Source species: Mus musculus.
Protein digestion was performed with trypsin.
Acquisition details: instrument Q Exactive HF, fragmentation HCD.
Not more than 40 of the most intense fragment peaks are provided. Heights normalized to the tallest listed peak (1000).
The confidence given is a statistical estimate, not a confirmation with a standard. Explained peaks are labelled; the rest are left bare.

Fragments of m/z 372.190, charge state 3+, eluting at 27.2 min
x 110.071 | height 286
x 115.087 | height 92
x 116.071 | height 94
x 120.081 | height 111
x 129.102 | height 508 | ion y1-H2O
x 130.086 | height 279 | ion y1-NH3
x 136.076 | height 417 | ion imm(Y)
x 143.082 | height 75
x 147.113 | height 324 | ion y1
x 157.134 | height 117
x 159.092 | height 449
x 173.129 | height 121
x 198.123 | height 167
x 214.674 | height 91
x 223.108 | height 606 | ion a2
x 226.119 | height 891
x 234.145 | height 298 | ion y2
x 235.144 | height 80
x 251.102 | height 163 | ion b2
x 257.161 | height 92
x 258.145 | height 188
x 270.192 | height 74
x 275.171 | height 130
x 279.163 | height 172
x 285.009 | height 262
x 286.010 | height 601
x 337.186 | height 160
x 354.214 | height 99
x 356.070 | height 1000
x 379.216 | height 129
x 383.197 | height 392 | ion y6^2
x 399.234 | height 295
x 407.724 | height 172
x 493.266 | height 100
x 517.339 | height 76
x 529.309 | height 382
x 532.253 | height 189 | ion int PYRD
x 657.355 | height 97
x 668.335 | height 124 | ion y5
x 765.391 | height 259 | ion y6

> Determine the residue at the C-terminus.
Lysine, symbol K.

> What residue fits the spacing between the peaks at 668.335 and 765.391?
A gap of 97.056 fits proline (P), residue mass 97.053.

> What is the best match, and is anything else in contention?
SYVPYRDSK
Conf.: 0.99